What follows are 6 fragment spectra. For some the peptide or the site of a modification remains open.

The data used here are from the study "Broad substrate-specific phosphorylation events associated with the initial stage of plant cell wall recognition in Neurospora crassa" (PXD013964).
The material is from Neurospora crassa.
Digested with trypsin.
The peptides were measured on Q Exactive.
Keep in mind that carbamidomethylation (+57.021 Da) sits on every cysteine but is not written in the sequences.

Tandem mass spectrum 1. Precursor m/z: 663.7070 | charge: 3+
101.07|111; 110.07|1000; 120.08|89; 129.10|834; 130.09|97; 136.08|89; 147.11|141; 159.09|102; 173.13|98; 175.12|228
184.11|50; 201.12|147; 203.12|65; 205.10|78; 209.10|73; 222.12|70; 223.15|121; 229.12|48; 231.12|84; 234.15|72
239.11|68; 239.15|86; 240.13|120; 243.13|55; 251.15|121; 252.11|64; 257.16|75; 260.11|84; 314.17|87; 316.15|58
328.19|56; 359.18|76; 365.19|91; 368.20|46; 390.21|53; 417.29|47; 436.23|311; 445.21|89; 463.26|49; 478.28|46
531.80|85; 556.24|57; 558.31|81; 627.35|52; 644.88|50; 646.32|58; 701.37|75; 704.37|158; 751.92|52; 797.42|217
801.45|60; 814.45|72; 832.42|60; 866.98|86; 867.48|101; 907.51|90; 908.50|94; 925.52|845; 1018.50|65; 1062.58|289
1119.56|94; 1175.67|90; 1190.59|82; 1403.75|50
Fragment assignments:
  147.11 y1
  234.15 y2
  925.52 y8
  463.26 y8²⁺
  1062.58 y9
  531.80 y9²⁺
  1175.67 y10
  644.88 y11²⁺
  1403.75 y12
  751.92 y13²⁺
  801.45 y14²⁺
  866.98 y15²⁺
  257.16 b2
  701.37 b6
  814.45 b7
  129.10 y1-H2O
  130.09 y1-NH3
  907.51 y8-H2O
  908.50 y8-NH3
  239.15 b2-H2O
  240.13 b2-NH3
  120.08 b2-H2O²⁺
  797.42 b7-NH3
  173.13 int. IS-CO
  201.12 int. IS
  203.12 int. MV-CO
  223.15 int. LH-CO
  229.12 int. DI
  231.12 int. MV
  251.15 int. LH
  260.11 int. QM
  314.17 int. VVD
  328.19 int. VDI
  359.18 int. QMV
  368.20 int. PNR
  445.21 int. MVVD
  101.07 imm(Q)
  110.07 imm(H)
  867.48 y15²⁺+i
Hits:
* KQMVVDILHPNRPNISK (0.99)
Precursor mass error: +0.1 ppm
Species: Neurospora crassa
Measured neutral mass: 1988.099 Da
Residues the ladder does not order: K1-Q2, P10-I15

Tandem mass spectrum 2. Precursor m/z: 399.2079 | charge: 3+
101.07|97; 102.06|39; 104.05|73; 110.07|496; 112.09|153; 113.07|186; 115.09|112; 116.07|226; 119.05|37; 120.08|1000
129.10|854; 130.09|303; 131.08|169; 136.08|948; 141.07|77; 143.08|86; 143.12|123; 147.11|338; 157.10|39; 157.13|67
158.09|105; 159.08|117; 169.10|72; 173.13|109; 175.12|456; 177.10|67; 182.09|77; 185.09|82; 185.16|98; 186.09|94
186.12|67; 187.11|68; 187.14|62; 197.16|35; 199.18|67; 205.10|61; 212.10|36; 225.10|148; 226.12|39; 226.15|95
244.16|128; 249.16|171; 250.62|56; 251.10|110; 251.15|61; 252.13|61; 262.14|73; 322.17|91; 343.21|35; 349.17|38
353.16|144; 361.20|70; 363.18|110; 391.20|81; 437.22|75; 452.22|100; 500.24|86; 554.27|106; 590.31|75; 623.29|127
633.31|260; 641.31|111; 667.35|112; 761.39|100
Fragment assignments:
  147.11 y1
  761.39 y6
  159.08 b2
  129.10 y1-H2O
  130.09 y1-NH3
  141.07 b2-H2O
  641.31 b6-H2O
  131.08 a2
  353.16 int. SHQ
  391.20 int. QVY
  452.22 int. SHQV
  101.07 imm(Q)
  110.07 imm(H)
  136.08 imm(Y)
Hits:
* GTYISHQVYK (0.90)
Precursor mass error: -1.2 ppm
Species: Neurospora crassa
Measured neutral mass: 1194.602 Da
Residues the ladder does not order: G1-T2, Y3-I4, S5-Y9

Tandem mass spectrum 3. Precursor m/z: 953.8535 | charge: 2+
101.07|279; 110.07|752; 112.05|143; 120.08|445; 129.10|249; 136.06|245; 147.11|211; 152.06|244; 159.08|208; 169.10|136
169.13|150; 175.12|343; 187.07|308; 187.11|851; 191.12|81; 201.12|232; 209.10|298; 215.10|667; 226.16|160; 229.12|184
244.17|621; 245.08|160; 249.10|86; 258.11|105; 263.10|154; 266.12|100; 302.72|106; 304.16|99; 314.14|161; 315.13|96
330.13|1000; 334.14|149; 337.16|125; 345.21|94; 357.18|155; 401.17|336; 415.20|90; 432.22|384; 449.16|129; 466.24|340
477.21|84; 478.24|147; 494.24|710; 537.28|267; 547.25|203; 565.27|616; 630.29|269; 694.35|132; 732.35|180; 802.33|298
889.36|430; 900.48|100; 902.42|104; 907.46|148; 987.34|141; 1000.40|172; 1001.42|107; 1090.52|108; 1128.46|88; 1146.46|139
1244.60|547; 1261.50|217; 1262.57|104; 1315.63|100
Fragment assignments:
  175.12 y1
  304.16 y2
  432.22 y3
  547.25 y4
  987.34 y8
  215.10 b2
  330.13 b3
  401.17 b4
  415.20 y3-NH3
  630.29 y5-H3PO4
  802.33 y7-H3PO4
  889.36 y8-H3PO4
  1146.46 y10-H3PO4
  1261.50 y11-H3PO4
  187.11 a2
  334.14 int. DAF
  101.07 imm(Q)
  120.08 imm(F)
Hits:
* DVDAFDEQSGDT[Phospho]DQER (0.98)
Precursor mass error: +1.2 ppm
Species: Neurospora crassa
Measured neutral mass: 1905.692 Da
Residues the ladder does not order: D1-V2, F5-Q8, S9-T12

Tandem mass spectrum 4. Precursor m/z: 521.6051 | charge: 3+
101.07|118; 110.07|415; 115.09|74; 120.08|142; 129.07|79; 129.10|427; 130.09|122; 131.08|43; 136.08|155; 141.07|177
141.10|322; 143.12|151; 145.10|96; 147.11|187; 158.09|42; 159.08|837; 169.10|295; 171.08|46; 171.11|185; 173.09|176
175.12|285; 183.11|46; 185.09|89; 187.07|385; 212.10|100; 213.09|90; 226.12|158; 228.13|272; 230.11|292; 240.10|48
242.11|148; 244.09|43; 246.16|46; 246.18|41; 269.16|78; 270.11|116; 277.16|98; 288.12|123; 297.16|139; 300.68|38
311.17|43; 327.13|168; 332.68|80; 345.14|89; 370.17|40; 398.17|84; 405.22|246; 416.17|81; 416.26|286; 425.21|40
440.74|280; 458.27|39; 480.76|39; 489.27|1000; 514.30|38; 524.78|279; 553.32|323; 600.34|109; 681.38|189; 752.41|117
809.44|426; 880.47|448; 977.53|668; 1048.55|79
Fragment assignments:
  175.12 y1
  246.16 y2
  416.26 y4
  553.32 y5
  277.16 y5²⁺
  681.38 y6
  752.41 y7
  809.44 y8
  405.22 y8²⁺
  880.47 y9
  440.74 y9²⁺
  977.53 y10
  489.27 y10²⁺
  524.78 y11²⁺
  187.07 b2
  288.12 b3
  345.14 b4
  416.17 b5
  158.09 y1-NH3
  332.68 y6-NH3²⁺
  480.76 y10-NH3²⁺
  270.11 b3-H2O
  327.13 b4-H2O
  398.17 b5-H2O
  159.08 a2
  129.07 int. GA
  141.10 int. AP-CO
  143.12 int. AV-CO
  145.10 int. AT-CO
  169.10 int. AP
  171.11 int. AV
  173.09 int. AT
  212.10 int. ATG-H2O
  226.12 int. PAG
  228.13 int. GAV
  230.11 int. ATG
  297.16 int. APAG
  425.21 int. PAGAQ
  101.07 imm(Q)
  110.07 imm(H)
Hits:
* DATGAVAPAGAQHGIAR (0.99)
Precursor mass error: -1.7 ppm
Species: Neurospora crassa
Measured neutral mass: 1561.793 Da
Residues the ladder does not order: D1-A2, G14-I15

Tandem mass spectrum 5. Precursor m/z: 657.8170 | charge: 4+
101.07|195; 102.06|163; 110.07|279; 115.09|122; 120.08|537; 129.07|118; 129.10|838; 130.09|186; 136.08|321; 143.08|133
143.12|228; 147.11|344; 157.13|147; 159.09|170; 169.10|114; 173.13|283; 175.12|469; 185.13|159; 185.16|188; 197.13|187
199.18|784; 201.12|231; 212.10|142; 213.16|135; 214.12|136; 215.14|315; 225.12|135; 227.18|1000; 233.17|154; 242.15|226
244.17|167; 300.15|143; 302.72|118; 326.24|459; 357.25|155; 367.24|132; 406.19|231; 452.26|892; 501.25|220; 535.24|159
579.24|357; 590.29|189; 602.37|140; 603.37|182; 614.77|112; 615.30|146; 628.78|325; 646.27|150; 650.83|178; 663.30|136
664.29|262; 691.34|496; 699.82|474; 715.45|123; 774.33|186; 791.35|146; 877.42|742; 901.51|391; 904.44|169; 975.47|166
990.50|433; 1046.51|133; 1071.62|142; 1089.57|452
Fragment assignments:
  147.11 y1
  406.19 y4
  535.24 y5
  663.30 y6
  791.35 y7
  904.44 y8
  975.47 y9
  1046.51 y10
  579.24 b10²⁺
  628.78 b11²⁺
  664.29 b12²⁺
  699.82 b13²⁺
  129.10 y1-H2O
  130.09 y1-NH3
  646.27 y6-NH3
  774.33 y7-NH3
  615.30 b12-H3PO4²⁺
  650.83 b13-H3PO4²⁺
  214.12 int. AAA
  242.15 int. VAA
  101.07 imm(Q)
  102.06 imm(E)
Hits:
* RKS[Phospho]M[Oxidation]TNTGANVAALAAALQQESGDK (0.45)
* RKSM[Oxidation]TNT[Phospho]GANVAALAAALQQESGDK (0.25)
* RKSM[Oxidation]T[Phospho]NTGANVAALAAALQQESGDK (0.25)
Species: Neurospora crassa
Measured neutral mass: 2627.239 Da

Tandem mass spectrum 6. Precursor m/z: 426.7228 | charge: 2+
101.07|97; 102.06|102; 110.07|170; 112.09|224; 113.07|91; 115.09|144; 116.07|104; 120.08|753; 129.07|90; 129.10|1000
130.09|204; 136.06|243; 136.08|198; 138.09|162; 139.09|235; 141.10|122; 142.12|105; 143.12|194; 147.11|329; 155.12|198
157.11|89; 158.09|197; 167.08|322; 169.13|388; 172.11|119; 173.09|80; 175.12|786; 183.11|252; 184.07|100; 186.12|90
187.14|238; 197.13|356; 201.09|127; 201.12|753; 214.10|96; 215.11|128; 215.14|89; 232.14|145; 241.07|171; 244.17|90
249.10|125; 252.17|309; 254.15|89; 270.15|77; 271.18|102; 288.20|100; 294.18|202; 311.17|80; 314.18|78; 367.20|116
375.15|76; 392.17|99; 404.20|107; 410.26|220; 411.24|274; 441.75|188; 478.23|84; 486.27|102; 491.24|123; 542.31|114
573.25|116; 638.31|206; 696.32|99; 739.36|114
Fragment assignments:
  175.12 y1
  232.14 y2
  392.17 y3
  491.24 y4
  638.31 y5
  739.36 y6
  215.14 b2
  157.11 y1-H2O
  158.09 y1-NH3
  215.11 y2-NH3
  375.15 y3-NH3
  197.13 b2-H2O
  187.14 a2
  112.09 imm(R-NH3)
  120.08 imm(F)
Hits:
* ITFVCGR (0.99)
Precursor mass error: -1.5 ppm
Species: Neurospora crassa
Measured neutral mass: 851.431 Da
Residues the ladder does not order: none